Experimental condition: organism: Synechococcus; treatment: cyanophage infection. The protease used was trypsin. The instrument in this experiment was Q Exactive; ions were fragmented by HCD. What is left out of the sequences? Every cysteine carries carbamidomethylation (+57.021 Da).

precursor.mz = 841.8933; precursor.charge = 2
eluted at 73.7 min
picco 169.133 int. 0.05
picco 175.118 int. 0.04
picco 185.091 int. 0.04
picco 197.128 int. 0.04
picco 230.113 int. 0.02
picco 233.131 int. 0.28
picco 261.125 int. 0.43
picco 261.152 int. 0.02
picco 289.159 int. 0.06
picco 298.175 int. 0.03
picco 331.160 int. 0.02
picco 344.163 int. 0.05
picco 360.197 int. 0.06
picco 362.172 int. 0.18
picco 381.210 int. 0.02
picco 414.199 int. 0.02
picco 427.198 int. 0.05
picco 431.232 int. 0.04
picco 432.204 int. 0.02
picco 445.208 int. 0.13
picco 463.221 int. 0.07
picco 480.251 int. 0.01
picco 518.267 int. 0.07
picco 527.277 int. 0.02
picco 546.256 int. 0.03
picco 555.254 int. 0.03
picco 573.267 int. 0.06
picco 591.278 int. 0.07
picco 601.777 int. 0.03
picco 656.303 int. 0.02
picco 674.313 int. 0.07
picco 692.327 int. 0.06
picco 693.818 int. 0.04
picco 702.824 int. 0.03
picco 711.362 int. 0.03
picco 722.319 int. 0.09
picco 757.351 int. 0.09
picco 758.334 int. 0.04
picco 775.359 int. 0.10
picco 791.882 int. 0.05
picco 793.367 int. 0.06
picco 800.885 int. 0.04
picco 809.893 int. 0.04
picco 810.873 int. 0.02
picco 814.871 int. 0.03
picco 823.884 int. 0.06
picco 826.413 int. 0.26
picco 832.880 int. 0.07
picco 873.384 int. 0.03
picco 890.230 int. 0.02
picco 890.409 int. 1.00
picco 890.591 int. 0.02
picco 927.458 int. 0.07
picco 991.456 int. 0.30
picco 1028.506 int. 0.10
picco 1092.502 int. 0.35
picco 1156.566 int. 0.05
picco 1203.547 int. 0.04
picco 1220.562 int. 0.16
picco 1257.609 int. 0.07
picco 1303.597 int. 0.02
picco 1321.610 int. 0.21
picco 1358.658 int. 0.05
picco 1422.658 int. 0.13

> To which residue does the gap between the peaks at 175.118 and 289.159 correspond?
Peak-to-peak difference 114.041; matches asparagine (N), residue mass 114.043.

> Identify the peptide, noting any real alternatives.
M(+15.99)LTTQTTPAGM(+15.99)SAANR 0.99

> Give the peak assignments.
175.118 (y1), 289.159 (y2), 360.197 (y3), 431.232 (y4), 518.267 (y5), 722.319 (y7), 890.409 (y9), 991.456 (y10), 1092.502 (y11), 1220.562 (y12), 1321.610 (y13), 1422.658 (y14), 261.125 (b2), 362.172 (b3), 463.221 (b4), 591.278 (b5), 692.327 (b6), 793.367 (b7), 826.413 (y9-CH4SO), 873.384 (y9-NH3), 927.458 (y10-CH4SO), 1028.506 (y11-CH4SO), 1156.566 (y12-CH4SO), 1203.547 (y12-NH3), 601.777 (y12-H2O^2+), 1257.609 (y13-CH4SO), 1303.597 (y13-H2O), 1358.658 (y14-CH4SO), 702.824 (y14-H2O^2+), 197.128 (b2-CH4SO), 298.175 (b3-CH4SO), 344.163 (b3-H2O), 445.208 (b4-H2O), 527.277 (b5-CH4SO), 573.267 (b5-H2O), 674.313 (b6-H2O), 775.359 (b7-H2O), 233.131 (a2), 809.893 (precursor-CH4SO^2+), 832.880 (precursor-H2O^2+), 230.113 (internal TQ), 331.160 (internal TTQ), 432.204 (internal TTQT)